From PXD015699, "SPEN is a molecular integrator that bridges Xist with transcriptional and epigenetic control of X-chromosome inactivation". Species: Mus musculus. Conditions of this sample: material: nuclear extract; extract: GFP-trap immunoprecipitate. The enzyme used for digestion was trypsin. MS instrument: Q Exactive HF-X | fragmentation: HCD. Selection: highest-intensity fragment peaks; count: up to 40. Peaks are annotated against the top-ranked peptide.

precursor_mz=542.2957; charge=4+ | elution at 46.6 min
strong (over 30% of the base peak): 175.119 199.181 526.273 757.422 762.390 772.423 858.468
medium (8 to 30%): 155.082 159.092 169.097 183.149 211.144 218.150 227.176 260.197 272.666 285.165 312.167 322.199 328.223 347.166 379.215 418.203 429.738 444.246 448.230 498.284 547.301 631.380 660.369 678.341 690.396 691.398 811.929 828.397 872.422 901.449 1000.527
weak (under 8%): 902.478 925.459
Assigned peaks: b6 526.27; b15++ 762.39; y13++ 772.42; b16++ 811.93; y4++ 272.67; y5++ 322.20; y2 260.20; b3 285.17; b7++ 312.17
Peptide call: AGRPSGPPGRLQFSDVHFLK
Reliability: 0.90
PTMs: none; Chemical formula: C98H152N30O26; Calculated monoisotopic mass: 2165.1494 Da; Error: +2.0 ppm; Matched intensity: 31%; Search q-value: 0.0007; Organism: Mus musculus; Precursor neutral mass: 2165.154 Da
Probably co-isolated: LITPAVVSER (2+), giving y1 175.12; b2 227.18; b3 328.22; y6 660.37; y7 757.42; y8 858.47